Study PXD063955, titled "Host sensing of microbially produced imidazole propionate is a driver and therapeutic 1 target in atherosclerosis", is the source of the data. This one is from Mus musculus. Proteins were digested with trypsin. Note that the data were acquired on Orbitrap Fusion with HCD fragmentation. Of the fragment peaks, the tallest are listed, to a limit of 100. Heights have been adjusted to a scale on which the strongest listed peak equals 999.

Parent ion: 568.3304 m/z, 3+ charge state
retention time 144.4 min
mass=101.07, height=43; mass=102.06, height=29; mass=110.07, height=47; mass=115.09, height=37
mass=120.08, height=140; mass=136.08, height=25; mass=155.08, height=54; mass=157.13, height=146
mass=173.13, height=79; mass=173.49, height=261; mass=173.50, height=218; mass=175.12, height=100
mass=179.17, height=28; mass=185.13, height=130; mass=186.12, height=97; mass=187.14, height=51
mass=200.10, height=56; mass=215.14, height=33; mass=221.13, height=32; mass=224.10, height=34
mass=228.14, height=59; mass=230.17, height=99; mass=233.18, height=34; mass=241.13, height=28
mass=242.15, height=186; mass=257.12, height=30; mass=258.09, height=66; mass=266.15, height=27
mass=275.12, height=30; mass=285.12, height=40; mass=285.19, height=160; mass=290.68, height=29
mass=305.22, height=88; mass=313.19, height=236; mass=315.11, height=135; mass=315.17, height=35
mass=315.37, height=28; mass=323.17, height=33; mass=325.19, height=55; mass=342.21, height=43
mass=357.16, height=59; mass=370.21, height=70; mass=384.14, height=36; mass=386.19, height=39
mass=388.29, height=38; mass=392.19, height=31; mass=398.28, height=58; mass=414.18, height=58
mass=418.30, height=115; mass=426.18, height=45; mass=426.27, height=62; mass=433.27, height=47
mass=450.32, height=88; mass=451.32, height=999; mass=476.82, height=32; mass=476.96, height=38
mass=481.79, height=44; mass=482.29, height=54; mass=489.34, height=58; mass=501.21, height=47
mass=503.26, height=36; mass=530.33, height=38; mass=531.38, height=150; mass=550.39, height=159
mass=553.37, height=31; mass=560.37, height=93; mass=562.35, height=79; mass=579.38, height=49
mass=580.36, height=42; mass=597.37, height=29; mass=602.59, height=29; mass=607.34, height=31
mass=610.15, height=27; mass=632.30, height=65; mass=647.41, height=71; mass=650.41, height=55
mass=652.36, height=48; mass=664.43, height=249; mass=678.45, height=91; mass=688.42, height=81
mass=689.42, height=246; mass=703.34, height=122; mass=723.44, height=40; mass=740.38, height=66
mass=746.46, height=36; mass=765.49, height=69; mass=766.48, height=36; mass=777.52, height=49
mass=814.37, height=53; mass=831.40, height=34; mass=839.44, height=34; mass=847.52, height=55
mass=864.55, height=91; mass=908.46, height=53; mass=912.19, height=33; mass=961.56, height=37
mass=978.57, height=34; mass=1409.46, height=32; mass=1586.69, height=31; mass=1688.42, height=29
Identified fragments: 451.32 = y1 +K(tmtpro), 550.39 = y2 +V, 664.43 = y3 +N, 777.52 = y4 +L, 864.55 = y5 +S, 185.13 = b2 +IA, 242.15 = b3 +G, 313.19 = b4 +A, 426.27 = b5 +I, 740.38 = b8 +GPC(cam), 839.44 = b9 +V, 647.41 = y3-17, 847.52 = y5-17, 908.46 = b10-18, 157.13 = a2, 285.19 = a4, 398.28 = a5, 200.10 = int(AGA), 315.11 = int(GPC(cam)), 315.17 = int(SLN), 357.16 = int(PC(cam)V), 414.18 = int(GPC(cam)V), 305.22 = intact tag
Best hit: IAGAIGPC(cam)VSLNVK(tmtpro), probability 99%
Formula: C69[13C]7H132N18[15N]2O21S; Precursor mass error: -4.6 ppm; Cleavages seen: 10 of 13; Protein: Protein transport protein Sec23B (Sec23b, Q9D662); Organism: Mus musculus; Neutral mass: 1701.969 Da